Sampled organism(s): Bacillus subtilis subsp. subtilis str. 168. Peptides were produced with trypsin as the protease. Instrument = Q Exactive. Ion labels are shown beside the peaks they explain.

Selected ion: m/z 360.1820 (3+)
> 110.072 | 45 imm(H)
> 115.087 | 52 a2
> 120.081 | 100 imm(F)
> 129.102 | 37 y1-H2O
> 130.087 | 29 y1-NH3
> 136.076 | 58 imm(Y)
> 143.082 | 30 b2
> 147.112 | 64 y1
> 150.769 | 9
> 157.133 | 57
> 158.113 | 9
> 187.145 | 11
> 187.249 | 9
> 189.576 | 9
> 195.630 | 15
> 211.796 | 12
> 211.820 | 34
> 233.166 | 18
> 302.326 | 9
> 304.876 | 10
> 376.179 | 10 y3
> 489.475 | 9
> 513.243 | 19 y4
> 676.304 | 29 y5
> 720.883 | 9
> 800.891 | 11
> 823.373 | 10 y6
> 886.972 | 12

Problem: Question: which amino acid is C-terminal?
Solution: It is lysine (K).

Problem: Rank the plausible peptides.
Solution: AAIFYHNDK
ID confidence: 99%

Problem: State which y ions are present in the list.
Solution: y1, y3, y4, y5 and y6.

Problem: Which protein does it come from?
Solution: Peptide methionine sulfoxide reductase MsrA (msrA, P54154), residues 99 to 107.